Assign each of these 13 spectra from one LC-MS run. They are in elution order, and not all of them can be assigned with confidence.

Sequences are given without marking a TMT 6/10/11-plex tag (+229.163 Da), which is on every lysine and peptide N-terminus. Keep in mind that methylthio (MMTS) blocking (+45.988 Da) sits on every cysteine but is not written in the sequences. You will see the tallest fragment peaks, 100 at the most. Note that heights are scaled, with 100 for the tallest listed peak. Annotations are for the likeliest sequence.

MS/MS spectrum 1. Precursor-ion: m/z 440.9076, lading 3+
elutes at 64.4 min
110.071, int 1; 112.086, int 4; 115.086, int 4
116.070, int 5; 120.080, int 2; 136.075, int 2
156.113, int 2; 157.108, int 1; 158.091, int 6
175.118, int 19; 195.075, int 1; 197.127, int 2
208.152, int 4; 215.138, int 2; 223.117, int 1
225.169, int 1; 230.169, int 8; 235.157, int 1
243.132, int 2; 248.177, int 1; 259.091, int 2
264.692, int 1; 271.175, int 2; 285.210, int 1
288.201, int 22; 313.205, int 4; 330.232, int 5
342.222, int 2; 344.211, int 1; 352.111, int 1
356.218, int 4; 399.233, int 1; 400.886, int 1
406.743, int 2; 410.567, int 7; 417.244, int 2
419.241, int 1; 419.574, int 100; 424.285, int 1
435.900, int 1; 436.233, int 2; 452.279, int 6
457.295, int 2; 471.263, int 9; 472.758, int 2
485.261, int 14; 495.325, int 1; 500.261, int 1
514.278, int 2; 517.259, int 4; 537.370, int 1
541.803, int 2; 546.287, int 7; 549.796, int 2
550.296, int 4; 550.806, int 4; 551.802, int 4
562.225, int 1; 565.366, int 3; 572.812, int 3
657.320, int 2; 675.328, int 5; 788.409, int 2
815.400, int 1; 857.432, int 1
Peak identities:
  112.09 R-NH3 immonium
  157.11 y1-H2O+
  158.09 y1-NH3+
  175.12 y1+
  230.17 intact tag
  271.18 y2-NH3+
  288.20 y2+
  399.23 y3-H2O+
  417.24 y3+
  419.57 prec-CH4SO+++
  472.76 y7++
  517.26 b6++
  546.29 y4+
  657.32 y5-H2O+
  675.33 y5+
  788.41 y6+
Possible identities:
- M[+15.9949]RIEEEIR: secure

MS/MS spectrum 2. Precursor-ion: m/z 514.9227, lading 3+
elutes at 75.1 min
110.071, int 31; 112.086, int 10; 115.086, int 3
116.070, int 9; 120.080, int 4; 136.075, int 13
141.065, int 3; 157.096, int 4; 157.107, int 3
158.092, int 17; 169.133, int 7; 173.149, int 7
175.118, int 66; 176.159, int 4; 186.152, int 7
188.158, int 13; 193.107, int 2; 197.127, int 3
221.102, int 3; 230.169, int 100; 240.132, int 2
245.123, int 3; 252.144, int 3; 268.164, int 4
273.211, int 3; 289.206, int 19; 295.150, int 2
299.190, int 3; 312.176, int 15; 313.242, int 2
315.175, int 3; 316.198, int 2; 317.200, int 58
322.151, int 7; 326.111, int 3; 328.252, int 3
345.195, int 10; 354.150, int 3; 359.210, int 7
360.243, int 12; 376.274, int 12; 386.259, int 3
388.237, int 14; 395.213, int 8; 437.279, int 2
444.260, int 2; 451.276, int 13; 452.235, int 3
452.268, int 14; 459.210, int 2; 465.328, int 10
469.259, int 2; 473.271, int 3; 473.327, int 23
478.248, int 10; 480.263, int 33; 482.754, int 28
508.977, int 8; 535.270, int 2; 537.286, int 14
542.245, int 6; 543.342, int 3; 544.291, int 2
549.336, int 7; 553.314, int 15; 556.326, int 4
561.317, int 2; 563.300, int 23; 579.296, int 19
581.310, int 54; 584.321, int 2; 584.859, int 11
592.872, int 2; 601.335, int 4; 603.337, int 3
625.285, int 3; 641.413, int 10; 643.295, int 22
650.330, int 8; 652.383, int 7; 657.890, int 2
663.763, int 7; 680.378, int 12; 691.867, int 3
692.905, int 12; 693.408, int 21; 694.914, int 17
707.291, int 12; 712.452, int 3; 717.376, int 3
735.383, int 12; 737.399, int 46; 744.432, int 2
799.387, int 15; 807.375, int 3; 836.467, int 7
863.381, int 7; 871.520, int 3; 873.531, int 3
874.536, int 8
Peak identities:
  110.07 H immonium
  112.09 R-NH3 immonium
  136.08 Y immonium
  157.10 int(VG)
  157.11 y1-H2O+
  158.09 y1-NH3+
  175.12 y1+
  230.17 intact tag
  289.21 a1+
  295.15 y2-NH3+
  312.18 y2+
  317.20 b1+
  322.15 y5-CH4SO++
  354.15 y5++
  395.21 y3-CH4SO+
  452.27 a2+
  459.21 y3+
  480.26 b2+
  542.25 y4-CH4SO+
  553.31 a3+
  563.30 b3-H2O+
  581.31 b3+
  643.30 y5-CH4SO+
  652.38 a4+
  680.38 b4+
  707.29 y5+
  737.40 b5+
  799.39 y7-CH4SO+
  836.47 b6+
  863.38 y7+
Possible identities:
- SYTVGVTM[+15.9949]M[+15.9949]HR: secure

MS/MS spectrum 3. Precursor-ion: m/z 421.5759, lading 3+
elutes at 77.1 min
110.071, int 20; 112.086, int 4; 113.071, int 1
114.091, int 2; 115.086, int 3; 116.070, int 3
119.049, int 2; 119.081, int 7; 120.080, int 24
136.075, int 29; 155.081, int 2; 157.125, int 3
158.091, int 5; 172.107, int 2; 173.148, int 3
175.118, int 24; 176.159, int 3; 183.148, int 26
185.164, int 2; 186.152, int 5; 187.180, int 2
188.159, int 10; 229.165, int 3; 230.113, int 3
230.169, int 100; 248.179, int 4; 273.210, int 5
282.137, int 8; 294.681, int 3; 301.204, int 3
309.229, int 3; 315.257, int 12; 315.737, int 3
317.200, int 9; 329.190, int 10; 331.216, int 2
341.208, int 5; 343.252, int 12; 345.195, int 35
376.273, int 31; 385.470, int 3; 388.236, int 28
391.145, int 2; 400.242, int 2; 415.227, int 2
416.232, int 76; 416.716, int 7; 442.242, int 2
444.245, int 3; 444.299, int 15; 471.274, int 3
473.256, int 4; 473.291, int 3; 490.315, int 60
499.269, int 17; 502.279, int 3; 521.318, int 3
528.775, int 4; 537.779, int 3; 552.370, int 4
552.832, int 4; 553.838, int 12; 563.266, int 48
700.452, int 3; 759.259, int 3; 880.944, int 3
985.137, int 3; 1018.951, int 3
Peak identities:
  230.17 intact tag
  317.20 a1+
  345.20 b1+
  376.27 y1+
  388.24 a2+
  400.24 prec-CH4SO+++
  416.23 b2+
  473.29 y2-NH3+
  490.32 y2+
  499.27 b3-CH4SO+
  563.27 b3+
  700.45 y4+
Possible identities:
- DAM[+15.9949]PINK: secure

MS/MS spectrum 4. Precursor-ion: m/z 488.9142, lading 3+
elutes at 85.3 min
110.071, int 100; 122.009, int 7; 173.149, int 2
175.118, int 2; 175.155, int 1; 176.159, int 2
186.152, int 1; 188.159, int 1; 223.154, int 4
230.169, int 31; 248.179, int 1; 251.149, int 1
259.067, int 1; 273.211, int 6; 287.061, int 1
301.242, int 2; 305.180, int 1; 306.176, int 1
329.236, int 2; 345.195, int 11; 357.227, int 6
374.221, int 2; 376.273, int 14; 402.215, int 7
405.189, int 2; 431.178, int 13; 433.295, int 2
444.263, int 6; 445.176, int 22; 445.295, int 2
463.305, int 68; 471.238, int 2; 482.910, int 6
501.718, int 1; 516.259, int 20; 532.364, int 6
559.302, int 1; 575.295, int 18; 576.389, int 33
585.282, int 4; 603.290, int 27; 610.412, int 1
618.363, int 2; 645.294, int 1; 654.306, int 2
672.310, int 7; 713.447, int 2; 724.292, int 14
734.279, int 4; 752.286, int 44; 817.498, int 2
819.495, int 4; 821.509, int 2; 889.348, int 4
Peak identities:
  110.07 H immonium
  223.15 int(HL-CO)
  230.17 intact tag
  251.15 int(HL)
  259.07 int(CH-CO)
  287.06 int(CH)
  345.20 b1+
  357.23 y4++
  374.22 a2+
  376.27 y1+
  402.22 b2+
  445.18 b6++
  445.30 y2-H2O+
  463.31 y2+
  482.91 prec-H2O+++
  501.72 b7++
  516.26 b3+
  575.30 a4+
  576.39 y3+
  585.28 b4-H2O+
  603.29 b4+
  713.45 y4+
  724.29 a5+
  734.28 b5-H2O+
  752.29 b5+
  889.35 b6+
Possible identities:
- DGNSCHLSK: secure

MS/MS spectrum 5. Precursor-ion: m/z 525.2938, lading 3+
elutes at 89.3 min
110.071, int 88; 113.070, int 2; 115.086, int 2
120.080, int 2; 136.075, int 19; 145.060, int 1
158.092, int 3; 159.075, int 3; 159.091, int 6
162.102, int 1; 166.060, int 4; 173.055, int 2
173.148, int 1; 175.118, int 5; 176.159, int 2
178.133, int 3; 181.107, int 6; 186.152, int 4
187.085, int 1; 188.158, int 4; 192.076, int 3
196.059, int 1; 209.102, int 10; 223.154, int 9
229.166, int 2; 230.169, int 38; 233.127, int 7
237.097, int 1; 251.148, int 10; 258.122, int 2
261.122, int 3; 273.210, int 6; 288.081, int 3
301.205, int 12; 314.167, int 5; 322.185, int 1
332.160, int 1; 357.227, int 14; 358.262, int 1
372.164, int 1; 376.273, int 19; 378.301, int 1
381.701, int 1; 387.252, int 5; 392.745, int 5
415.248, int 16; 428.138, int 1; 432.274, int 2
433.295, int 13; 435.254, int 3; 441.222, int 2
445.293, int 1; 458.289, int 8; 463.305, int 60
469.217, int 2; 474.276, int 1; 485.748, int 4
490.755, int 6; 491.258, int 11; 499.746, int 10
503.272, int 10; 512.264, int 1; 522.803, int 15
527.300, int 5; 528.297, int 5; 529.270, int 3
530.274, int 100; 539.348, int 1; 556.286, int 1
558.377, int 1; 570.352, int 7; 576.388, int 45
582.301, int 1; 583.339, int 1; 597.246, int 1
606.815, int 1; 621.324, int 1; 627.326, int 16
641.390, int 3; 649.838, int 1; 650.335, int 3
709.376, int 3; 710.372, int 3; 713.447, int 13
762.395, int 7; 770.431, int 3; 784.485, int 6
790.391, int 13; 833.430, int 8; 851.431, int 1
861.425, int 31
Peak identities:
  110.07 H immonium
  136.08 Y immonium
  181.11 int(AH-CO)
  209.10 int(AH)
  223.15 y2-H2O++
  230.17 intact tag
  233.13 int(PY-CO)
  251.15 int(HL)
  261.12 int(PY)
  273.21 a1+
  301.21 b1+
  322.19 int(AHL)
  332.16 int(PYA)
  357.23 y4++
  358.26 y1-H2O+
  372.16 int(YAH)
  376.27 y1+
  387.25 a2+
  392.75 y5++
  415.25 b2+
  445.29 y2-H2O+
  463.31 y2+
  469.22 int(PYAH)
  474.28 y6++
  499.75 b7++
  512.26 b3-H2O+
  522.80 y7++
  530.27 b3+
  556.29 b8++
  558.38 y3-H2O+
  576.39 y3+
  582.30 int(PYAHL)
  627.33 b4+
  713.45 y4+
  762.40 a5+
  784.49 y5+
  790.39 b5+
  833.43 a6+
  861.43 b6+
Possible identities:
- ANDPYAHLSK: secure

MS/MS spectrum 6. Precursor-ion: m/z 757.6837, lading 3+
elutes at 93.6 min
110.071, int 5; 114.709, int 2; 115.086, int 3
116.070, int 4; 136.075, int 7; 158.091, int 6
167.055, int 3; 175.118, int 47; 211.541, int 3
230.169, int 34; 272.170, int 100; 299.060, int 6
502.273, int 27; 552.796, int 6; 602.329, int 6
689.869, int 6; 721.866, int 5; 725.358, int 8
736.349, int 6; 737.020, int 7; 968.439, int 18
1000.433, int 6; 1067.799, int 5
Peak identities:
  158.09 y1-NH3+
  175.12 y1+
  230.17 intact tag
  272.17 y2+
  502.27 b5++
  552.80 b6++
  602.33 b7++
  736.35 prec-CH4SO+++
  1000.43 b15++
Possible identities:
- KEDGDTVCSGPGM[+15.9949]SDPR: probable

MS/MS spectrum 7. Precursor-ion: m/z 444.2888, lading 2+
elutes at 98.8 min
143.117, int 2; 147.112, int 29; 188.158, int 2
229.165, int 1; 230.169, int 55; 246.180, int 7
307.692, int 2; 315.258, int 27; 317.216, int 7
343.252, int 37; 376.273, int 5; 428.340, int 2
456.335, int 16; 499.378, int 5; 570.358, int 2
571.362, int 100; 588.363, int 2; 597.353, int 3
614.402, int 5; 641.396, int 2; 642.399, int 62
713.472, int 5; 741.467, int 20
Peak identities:
  230.17 intact tag
  315.26 a1+
  343.25 b1+
  428.34 a2+
  456.34 b2+
  499.38 a3+
Possible identities:
- LLAAIAS: favoured

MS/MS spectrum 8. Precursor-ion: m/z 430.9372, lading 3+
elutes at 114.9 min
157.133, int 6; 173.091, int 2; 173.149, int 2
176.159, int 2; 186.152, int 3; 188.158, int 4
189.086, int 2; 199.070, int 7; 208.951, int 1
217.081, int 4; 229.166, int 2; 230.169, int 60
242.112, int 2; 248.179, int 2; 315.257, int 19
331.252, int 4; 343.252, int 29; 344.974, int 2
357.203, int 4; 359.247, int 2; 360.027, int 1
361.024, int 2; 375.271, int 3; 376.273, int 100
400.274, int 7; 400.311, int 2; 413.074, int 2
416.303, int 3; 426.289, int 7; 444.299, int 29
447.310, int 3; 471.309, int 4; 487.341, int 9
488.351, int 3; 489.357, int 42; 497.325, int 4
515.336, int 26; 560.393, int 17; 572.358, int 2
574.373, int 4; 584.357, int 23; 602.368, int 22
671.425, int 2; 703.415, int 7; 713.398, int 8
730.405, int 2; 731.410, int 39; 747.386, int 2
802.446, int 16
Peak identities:
  173.09 int(TA)
  189.09 int(SE-CO)
  199.07 int(SE-H2O)
  217.08 int(SE)
  230.17 intact tag
  315.26 a1+
  343.25 b1+
  359.25 y1-NH3+
  376.27 y1+
  416.30 a2+
  426.29 b2-H2O+
  444.30 b2+
  487.34 a3+
  489.36 y2+
  497.33 b3-H2O+
  515.34 b3+
  560.39 y3+
  574.37 a4+
  584.36 b4-H2O+
  602.37 b4+
  671.43 y4-H2O+
  703.42 a5+
  713.40 b5-H2O+
  731.41 b5+
  802.45 b6+
Possible identities:
- ITASEALK: secure

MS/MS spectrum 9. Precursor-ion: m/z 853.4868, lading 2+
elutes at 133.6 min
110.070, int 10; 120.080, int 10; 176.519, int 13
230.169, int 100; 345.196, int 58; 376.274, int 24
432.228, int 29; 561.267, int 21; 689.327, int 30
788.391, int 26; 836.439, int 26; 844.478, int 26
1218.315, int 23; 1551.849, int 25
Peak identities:
  230.17 intact tag
  345.20 b1+
  376.27 y1+
  432.23 b2+
  561.27 b3+
  689.33 b4+
  788.39 b5+
  844.48 prec-H2O++
Possible identities:
- DSEQVTISLQK: secure

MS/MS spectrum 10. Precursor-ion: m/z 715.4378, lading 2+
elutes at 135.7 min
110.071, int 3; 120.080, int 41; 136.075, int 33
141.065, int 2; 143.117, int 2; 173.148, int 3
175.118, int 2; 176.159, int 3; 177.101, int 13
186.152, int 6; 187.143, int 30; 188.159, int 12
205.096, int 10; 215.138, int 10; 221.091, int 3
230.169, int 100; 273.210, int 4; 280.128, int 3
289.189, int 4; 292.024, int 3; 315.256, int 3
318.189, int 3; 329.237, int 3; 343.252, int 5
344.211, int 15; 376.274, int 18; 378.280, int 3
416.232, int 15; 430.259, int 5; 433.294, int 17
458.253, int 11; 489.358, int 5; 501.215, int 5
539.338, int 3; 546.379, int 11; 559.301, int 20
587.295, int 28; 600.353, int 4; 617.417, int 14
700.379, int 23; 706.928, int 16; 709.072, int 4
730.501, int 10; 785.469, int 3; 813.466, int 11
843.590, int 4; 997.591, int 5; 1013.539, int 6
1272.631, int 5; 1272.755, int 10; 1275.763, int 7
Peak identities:
  230.17 intact tag
  344.21 b1+
  376.27 y1+
  430.26 a2+
  433.29 y2+
  458.25 b2+
  546.38 y3+
  559.30 a3+
  587.30 b3+
  617.42 y4+
  700.38 b4+
  706.93 prec-NH3++
  730.50 y5+
  785.47 a5+
  813.47 b5+
  843.59 y6+
  997.59 b7+
Possible identities:
- NNELIAIGK: secure

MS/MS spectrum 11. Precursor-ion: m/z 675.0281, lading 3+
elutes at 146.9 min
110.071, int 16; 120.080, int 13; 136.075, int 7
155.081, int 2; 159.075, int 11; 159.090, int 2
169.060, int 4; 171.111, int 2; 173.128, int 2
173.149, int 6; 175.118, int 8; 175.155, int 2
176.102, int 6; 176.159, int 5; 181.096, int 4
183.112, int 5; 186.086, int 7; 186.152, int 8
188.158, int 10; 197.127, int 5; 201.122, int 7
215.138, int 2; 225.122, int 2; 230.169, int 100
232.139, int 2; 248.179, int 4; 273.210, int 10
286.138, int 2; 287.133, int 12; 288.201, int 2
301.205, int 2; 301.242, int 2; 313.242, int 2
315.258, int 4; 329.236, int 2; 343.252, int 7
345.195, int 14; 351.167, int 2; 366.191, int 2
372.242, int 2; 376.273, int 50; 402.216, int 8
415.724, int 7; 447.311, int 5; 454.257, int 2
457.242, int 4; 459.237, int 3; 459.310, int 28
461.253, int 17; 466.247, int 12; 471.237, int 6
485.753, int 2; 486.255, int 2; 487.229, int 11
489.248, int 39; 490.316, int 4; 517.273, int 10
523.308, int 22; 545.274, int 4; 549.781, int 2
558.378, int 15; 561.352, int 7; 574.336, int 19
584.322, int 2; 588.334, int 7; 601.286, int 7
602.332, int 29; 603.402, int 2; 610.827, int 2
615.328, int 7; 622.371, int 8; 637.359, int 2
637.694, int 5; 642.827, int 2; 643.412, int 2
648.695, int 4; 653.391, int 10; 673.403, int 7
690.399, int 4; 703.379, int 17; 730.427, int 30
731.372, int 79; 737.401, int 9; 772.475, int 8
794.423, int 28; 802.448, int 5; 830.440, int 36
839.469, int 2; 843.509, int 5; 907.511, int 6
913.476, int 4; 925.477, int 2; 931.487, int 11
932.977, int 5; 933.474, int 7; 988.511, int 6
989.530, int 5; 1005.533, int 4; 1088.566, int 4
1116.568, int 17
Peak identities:
  230.17 intact tag
  286.14 int(LGD)
  287.13 int(TGQ)
  345.20 b1+
  376.27 y1+
  402.22 b2+
  454.26 y6++
  459.31 y2-CH4SO+
  461.25 a3+
  471.24 b3-H2O+
  489.25 b3+
  523.31 y2+
  558.38 y3-CH4SO+
  574.34 a4+
  584.32 b4-H2O+
  602.33 b4+
  622.37 y3+
  673.40 y4-CH4SO+
  703.38 a5+
  730.43 y5-CH4SO+
  731.37 b5+
  737.40 y4+
  794.42 y5+
  802.45 a6+
  830.44 b6+
  843.51 y6-CH4SO+
  907.51 y6+
  913.48 b7-H2O+
  931.49 b7+
  988.51 b8+
  1088.57 a9+
  1116.57 b9+
Possible identities:
- DGSLEVTGQLGDVM[+15.9949]K: secure

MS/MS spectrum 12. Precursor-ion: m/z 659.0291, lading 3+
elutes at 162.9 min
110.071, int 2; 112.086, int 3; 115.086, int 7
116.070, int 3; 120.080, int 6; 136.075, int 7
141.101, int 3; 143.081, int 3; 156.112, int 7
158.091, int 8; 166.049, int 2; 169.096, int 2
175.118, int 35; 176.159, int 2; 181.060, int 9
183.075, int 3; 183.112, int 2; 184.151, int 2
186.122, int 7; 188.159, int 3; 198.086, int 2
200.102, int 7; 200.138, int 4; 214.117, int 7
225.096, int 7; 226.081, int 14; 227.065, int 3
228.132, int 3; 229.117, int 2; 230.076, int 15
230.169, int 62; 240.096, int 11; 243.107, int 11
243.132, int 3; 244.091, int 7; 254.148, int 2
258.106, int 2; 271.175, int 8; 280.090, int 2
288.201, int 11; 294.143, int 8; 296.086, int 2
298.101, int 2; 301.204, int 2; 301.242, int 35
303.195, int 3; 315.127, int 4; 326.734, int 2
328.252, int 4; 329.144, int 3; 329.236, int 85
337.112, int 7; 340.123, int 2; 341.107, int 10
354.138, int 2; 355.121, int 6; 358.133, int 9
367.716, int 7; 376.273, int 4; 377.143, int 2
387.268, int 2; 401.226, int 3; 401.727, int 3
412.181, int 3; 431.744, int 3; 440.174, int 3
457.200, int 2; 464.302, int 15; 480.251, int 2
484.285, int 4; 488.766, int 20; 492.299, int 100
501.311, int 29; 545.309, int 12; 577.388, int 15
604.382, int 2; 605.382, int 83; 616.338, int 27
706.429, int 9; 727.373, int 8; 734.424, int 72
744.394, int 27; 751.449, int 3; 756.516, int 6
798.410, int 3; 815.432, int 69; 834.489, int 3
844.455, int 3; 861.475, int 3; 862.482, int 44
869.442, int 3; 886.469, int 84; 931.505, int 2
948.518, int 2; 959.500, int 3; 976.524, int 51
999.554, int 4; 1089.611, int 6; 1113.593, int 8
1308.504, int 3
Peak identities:
  112.09 R-NH3 immonium
  115.09 int(AA-CO)
  136.08 Y immonium
  143.08 int(AA)
  158.09 y1-NH3+
  175.12 y1+
  186.12 int(NV-CO)
  200.10 int(AQ)
  200.14 int(NL-CO)
  214.12 int(NV)
  228.13 int(NL)
  230.08 int(DN)
  230.17 intact tag
  240.10 int(EQ-H2O)
  243.11 int(QN)
  243.13 int(LE)
  244.09 int(QD)
  258.11 int(EQ)
  271.18 y2-NH3+
  288.20 y2+
  301.24 a1+
  315.13 int(AQD)
  329.14 int(DNV)
  329.24 b1+
  358.13 int(QDN)
  387.27 y3+
  457.20 int(QDNV)
  464.30 a2+
  484.29 y4-NH3+
  492.30 b2+
  501.31 y4+
  577.39 a3+
  605.38 b3+
  616.34 y5+
  706.43 a4+
  727.37 y6-NH3+
  734.42 b4+
  744.39 y6+
  798.41 y7-NH3+
  815.43 y7+
  834.49 a5+
  862.48 b5+
  869.44 y8-NH3+
  886.47 y8+
  959.50 b6-NH3+
  976.52 b6+
  999.55 y9+
  1089.61 b7+
  1113.59 y10+
Possible identities:
- VYLEQNLAAQDNVLR: secure

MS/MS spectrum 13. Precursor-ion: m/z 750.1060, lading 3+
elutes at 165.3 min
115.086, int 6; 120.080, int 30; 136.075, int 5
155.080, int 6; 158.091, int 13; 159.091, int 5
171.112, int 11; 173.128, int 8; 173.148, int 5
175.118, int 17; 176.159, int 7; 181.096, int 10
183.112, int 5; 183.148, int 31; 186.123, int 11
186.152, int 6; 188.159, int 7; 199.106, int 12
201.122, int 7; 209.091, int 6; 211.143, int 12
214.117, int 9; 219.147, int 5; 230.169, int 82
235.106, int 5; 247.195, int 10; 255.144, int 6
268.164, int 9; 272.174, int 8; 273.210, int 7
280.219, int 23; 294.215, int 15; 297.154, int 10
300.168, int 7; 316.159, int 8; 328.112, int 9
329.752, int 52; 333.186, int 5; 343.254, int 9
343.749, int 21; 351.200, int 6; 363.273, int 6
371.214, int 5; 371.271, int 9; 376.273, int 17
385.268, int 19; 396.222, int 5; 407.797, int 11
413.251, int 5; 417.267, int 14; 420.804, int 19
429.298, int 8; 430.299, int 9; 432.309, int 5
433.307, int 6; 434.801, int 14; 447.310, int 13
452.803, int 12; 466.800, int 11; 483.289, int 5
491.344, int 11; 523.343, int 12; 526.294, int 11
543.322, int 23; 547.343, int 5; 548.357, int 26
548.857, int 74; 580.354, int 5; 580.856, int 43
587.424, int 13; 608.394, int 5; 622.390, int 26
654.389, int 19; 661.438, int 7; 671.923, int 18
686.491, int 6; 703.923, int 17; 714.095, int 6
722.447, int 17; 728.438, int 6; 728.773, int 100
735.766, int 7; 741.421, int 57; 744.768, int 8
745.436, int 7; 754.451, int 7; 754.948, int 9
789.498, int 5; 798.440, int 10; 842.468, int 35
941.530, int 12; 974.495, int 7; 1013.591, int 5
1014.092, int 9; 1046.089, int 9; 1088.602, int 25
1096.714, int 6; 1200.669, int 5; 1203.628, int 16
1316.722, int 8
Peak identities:
  120.08 F immonium
  158.09 y1-NH3+
  175.12 y1+
  230.17 intact tag
  268.16 int(PLG)
  294.22 b1++
  316.16 y3-NH3+
  333.19 y3+
  343.75 b2++
  371.21 y7++
  417.27 b3++
  466.80 b4++
  523.34 b5++
  526.29 y5-NH3+
  543.32 y5+
  580.86 b6++
  587.42 b1+
  654.39 b7++
  686.49 b2+
  703.92 b8++
  728.77 prec-CH4SO+++
  741.42 y7+
  745.44 b9-H2O++
  754.45 b9++
  754.95 b9++ iso1
  842.47 y8+
  941.53 y9+
  1088.60 y10+
  1203.63 y11+
  1316.72 y12+
Possible identities:
- KVM[+15.9949]VLDFVTPTPLGTR: secure

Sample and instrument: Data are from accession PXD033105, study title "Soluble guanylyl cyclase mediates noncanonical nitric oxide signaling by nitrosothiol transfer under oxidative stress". The study's record names Mus musculus and Rattus norvegicus. The study asks how soluble guanylyl cyclase (GC1) alpha subunit transfers nitrosothiols to other proteins (transnitrosation) under oxidative stress, including to oxidized thioredoxin 1 and RhoA. Cysteine S-nitrosation targets were identified by TMT-labelled quantitative proteomics with biotin-switch enrichment of modified peptides. Protease for the digest: trypsin. The instrument was Q Exactive HF.